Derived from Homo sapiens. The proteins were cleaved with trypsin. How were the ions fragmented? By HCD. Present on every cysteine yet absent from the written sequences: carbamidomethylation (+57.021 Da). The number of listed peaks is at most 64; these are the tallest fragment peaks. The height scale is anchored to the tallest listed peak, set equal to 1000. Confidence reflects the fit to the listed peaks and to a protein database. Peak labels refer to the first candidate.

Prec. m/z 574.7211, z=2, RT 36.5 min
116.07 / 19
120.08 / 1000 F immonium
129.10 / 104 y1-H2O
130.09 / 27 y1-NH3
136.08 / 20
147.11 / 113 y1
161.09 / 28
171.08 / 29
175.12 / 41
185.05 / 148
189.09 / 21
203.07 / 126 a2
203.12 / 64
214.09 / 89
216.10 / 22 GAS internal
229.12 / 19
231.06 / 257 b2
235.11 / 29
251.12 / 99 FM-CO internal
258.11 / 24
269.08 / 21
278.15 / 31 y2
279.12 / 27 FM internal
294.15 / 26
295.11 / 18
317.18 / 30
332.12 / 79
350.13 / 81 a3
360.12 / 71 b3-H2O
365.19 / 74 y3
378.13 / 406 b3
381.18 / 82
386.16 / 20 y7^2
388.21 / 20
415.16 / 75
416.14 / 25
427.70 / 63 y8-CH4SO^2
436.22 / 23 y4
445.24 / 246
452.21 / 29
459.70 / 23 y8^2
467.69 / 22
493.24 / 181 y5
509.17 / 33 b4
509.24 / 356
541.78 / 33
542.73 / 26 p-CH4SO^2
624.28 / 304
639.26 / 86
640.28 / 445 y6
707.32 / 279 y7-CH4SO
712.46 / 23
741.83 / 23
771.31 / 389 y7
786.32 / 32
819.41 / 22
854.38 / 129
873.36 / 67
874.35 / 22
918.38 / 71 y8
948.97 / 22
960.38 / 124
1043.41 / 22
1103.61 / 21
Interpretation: DDFMM[+15.9949]GASMK, 50% / DDFMMGASM[+15.9949]K, 45%
The doubt is over which residue is modified.